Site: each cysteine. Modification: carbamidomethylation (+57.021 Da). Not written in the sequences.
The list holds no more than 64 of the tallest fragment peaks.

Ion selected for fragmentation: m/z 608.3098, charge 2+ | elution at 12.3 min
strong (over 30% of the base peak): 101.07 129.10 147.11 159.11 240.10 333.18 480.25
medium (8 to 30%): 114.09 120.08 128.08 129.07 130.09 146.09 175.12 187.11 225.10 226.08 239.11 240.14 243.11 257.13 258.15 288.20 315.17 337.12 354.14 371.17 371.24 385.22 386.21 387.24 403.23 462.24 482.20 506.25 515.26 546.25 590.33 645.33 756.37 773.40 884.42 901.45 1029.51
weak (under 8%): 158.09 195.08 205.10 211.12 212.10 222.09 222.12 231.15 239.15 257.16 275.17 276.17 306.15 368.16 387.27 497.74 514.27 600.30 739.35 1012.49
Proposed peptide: SVQQQNQQQK, probability 0.99
Calculated monoisotopic mass: 1214.6004 Da
Precursor error: +3.9 ppm
Matched intensity: 48%
Backbone bonds with an ion: 7 of 9
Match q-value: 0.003
Marked peaks: 101.07 = immonium Q, 129.10 = y(1)-H2O+, 130.09 = y(1)-NH3+, 147.11 = y(1)+, 159.11 = a(2)+, 187.11 = b(2)+, 257.16 = y(2)-H2O+, 258.15 = y(2)-NH3+, 275.17 = y(2)+, 315.17 = b(3)+, 371.17 = internal QQN, 385.22 = y(3)-H2O+, 386.21 = y(3)-NH3+, 403.23 = y(3)+, 514.27 = y(4)-NH3+, 515.26 = y(8)++, 645.33 = y(5)+, 756.37 = y(6)-NH3+, 773.40 = y(6)+, 884.42 = y(7)-NH3+, 901.45 = y(7)+, 1012.49 = y(8)-NH3+, 1029.51 = y(8)+

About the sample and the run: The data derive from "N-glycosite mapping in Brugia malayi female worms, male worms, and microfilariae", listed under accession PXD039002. The sample derives from Brugia malayi. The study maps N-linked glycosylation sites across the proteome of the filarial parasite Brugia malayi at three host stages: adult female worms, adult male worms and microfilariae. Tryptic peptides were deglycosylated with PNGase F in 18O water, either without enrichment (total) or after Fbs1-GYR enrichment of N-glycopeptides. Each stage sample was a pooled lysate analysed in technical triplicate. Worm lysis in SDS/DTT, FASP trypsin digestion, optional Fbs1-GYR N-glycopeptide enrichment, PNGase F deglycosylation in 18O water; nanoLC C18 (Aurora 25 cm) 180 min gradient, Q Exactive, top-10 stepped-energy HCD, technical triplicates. Recorded for this sample: material: microfilariae; time: microfilariae; treatment: PNGase F deglycosylation in 18O water; extract: total tryptic peptides (no enrichment). Proteolysis: trypsin. The mass spectrometer used was Q Exactive, with HCD as the fragmentation method.